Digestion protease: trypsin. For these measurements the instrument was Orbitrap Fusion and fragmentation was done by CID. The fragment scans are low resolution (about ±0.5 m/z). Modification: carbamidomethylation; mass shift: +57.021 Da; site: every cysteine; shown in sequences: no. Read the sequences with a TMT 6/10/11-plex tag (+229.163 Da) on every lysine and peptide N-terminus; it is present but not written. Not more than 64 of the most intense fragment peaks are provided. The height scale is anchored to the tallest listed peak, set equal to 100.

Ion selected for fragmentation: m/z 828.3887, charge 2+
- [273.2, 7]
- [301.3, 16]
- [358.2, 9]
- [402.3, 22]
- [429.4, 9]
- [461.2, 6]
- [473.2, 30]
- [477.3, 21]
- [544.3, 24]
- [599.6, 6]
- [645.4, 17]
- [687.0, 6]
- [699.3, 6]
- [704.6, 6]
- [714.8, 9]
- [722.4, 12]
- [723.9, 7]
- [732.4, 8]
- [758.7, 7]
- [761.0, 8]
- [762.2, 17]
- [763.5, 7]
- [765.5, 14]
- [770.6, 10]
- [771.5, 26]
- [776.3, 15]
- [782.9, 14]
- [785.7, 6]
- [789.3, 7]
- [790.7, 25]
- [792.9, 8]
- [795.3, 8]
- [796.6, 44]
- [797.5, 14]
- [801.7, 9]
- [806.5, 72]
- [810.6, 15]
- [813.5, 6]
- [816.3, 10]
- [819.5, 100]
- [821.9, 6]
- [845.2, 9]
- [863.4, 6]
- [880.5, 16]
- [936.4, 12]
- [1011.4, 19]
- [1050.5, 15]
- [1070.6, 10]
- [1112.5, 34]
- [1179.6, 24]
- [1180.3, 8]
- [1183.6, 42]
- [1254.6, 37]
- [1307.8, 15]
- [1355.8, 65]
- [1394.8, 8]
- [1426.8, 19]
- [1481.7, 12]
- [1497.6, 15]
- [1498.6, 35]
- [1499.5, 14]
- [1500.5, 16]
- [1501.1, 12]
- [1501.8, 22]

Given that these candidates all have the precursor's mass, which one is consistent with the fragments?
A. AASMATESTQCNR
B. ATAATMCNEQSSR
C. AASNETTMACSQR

Answer: B

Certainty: 0.99
Annotated peaks: precursor-H2O++ (819.5); y(12) (1355.8); y(10) (1183.6); y(11) (1254.6); y(9) (1112.5); b(3) (473.2); b(9) (1179.6); b(4) (544.3); b(2) (402.3); y(4) (477.3); y(8) (1011.4); b(5) (645.4); y(7) (880.5); b(1) (301.3); b(6) (776.3); b(10) (1307.8); b(8) (1050.5); b(7) (936.4); b(12) (1481.7); b(11) (1394.8); a(1) (273.2); y(7)-NH3 (863.4)